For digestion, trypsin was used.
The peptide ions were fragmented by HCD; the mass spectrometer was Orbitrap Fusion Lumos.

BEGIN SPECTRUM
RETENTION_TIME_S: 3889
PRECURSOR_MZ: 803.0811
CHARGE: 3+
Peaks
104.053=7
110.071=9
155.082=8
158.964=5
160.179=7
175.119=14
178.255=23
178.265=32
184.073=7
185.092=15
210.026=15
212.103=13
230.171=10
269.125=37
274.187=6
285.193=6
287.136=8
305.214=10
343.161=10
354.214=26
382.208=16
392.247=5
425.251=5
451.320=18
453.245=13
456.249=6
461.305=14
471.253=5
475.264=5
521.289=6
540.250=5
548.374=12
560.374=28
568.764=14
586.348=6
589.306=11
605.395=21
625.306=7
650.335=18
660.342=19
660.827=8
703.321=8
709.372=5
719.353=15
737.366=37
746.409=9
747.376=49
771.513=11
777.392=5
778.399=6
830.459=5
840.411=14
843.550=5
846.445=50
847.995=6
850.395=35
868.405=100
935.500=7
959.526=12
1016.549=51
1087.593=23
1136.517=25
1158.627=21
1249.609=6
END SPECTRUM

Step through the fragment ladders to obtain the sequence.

Precursor record: m/z 803.0811 | charge 3+ | neutral mass 2406.221 Da.

The y series is read from the C-terminus and starts from water plus a proton (19.018):
y1 175.119: +156.101 = R
y2 274.187: +99.068 = V
y4 475.264: +201.077 = a gap (could be N + S, in either order)
y5 589.306: +114.042 = N
y6 660.342: +71.036 = A
y7 747.376: +87.034 = S
y8 846.445: +99.069 = V
y9 959.526: +113.081 = L/I
y10 1016.549: +57.023 = G
y11 1087.593: +71.044 = A
y12 1158.627: +71.034 = A
From: last y ion; to: whole peptide (MH+); difference: 1248.60 = a gap (residues unknown)

From the N-terminus, the b series, with one proton (1.007) as its origin:
b1 392.247: +391.240 = S with the terminal +304.21
b2 521.289: +129.042 = E
b3 650.335: +129.046 = E
b4 737.366: +87.031 = S
b5 868.405: +131.039 = M
b ion 1136.517: +268.112 = a gap (could be H + M, in either order)
b ion 1249.609: +113.092 = L/I

Result: [+304.2071]-SEESM(268.112 Da)LAAGLVSAN(201.077 Da)VR, incomplete where a mass is shown. Leu and Ile weigh the same, so both are written L.

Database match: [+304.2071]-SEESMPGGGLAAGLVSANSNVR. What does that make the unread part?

Gap 268.112 -> PGGG (268.117)
Gap 201.077 -> SN (201.075)
The whole peptide comes to 2406.213 Da, against 2406.221 measured.

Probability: 99%
Fragment ions:
Imm-M	104.053
internal-PG	155.082
y1	175.119
internal-PGG	212.103
internal-PGGG	269.125
y2	274.187
whole tag	305.214
internal-PGGGL	382.208
b1	392.247
internal-PGGGLA	453.245
y4	475.264
b2	521.289
y5	589.306
b3	650.335
y6	660.342
a4	709.372
b4-H2O	719.353
b4	737.366
y7	747.376
a5	840.411
y8	846.445
b5-H2O	850.395
b5	868.405
y9	959.526
y10	1016.549
y11	1087.593
b9	1136.517
y12	1158.627
b10	1249.609